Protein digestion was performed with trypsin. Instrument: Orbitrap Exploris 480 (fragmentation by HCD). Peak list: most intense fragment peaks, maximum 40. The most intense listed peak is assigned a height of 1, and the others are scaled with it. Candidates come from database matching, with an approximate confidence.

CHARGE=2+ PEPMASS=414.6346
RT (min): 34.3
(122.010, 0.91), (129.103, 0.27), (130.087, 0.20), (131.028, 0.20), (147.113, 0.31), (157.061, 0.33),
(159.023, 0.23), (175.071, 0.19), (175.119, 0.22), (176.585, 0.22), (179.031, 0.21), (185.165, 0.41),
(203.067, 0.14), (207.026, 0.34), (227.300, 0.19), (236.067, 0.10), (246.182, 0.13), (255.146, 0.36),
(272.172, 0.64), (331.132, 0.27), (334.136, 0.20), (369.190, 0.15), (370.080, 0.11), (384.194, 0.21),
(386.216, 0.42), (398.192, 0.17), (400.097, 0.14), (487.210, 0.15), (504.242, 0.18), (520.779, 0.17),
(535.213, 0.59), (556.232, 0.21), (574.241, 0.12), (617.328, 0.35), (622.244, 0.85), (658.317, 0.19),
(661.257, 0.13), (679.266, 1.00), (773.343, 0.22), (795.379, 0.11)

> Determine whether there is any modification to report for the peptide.
Yes, specifically methylthio (MMTS) blocking on C1 and methylthio (MMTS) blocking on C4.

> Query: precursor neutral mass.
First m/z − 1.00728, then × 2: 827.255 Da.

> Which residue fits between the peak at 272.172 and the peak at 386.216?
Taking the difference yields 114.044, in agreement with asparagine (N), residue mass 114.043.

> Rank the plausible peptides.
C[Methylthio]GSC[Methylthio]NPR
Confidence in the match: 99%

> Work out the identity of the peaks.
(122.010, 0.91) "a1", (129.103, 0.27) "?", (130.087, 0.20) "?", (131.028, 0.20) "?", (147.113, 0.31) "?", (157.061, 0.33) "?",
(159.023, 0.23) "?", (175.071, 0.19) "?", (175.119, 0.22) "y1", (176.585, 0.22) "?", (179.031, 0.21) "a2", (185.165, 0.41) "?",
(203.067, 0.14) "?", (207.026, 0.34) "b2", (227.300, 0.19) "?", (236.067, 0.10) "?", (246.182, 0.13) "?", (255.146, 0.36) "y2-NH3",
(272.172, 0.64) "y2", (331.132, 0.27) "y6-H2O++", (334.136, 0.20) "?", (369.190, 0.15) "y3-NH3", (370.080, 0.11) "?", (384.194, 0.21) "?",
(386.216, 0.42) "y3", (398.192, 0.17) "?", (400.097, 0.14) "?", (487.210, 0.15) "?", (504.242, 0.18) "?", (520.779, 0.17) "?",
(535.213, 0.59) "y4", (556.232, 0.21) "?", (574.241, 0.12) "?", (617.328, 0.35) "?", (622.244, 0.85) "y5", (658.317, 0.19) "?",
(661.257, 0.13) "y6-H2O", (679.266, 1.00) "y6", (773.343, 0.22) "?", (795.379, 0.11) "?"

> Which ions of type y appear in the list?
y1, y2, y3, y4, y5 and y6.

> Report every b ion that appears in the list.
b2.